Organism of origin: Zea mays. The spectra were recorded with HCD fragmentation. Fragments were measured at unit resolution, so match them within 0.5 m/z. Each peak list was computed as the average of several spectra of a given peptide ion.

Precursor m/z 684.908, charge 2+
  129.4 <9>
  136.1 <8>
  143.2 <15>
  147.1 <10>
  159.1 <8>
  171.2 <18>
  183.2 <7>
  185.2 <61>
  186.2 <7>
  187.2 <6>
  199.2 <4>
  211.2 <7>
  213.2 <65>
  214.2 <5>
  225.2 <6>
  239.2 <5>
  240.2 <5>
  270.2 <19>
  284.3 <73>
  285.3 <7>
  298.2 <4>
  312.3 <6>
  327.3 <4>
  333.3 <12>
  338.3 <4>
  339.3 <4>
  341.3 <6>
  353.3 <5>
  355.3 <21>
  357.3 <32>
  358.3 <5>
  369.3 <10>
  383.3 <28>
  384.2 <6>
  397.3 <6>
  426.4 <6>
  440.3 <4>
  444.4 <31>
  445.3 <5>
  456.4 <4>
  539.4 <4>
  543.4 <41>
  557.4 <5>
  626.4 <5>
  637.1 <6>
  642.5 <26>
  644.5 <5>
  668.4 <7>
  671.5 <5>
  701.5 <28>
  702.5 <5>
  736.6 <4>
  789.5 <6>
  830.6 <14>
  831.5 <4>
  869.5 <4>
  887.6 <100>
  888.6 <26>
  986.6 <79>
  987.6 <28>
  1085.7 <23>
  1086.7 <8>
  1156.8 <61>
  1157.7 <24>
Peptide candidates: {"IVAVVGEGSISPIK": "99%"}
Modifications: none
Order taken from the database: I1-V2, P12-I13
Peak identities:
y1: 147.1
a2: 185.2
b2: 213.2
b3: 284.3
y3-H2O: 339.3
a4: 355.3
y3: 357.3
y3 iso1: 358.3
b4: 383.3
b4 iso1: 384.2
y4-H2O: 426.4
y4: 444.4
y4 iso1: 445.3
y11^2+: 543.4
y5: 557.4
y6-H2O: 626.4
y6: 644.5
b7: 668.4
y7: 701.5
y7 iso1: 702.5
y8: 830.6
y8 iso1: 831.5
y9-H2O: 869.5
y9: 887.6
y9 iso1: 888.6
y10: 986.6
y10 iso1: 987.6
y11: 1085.7
y11 iso1: 1086.7
y12: 1156.8
y12 iso1: 1157.7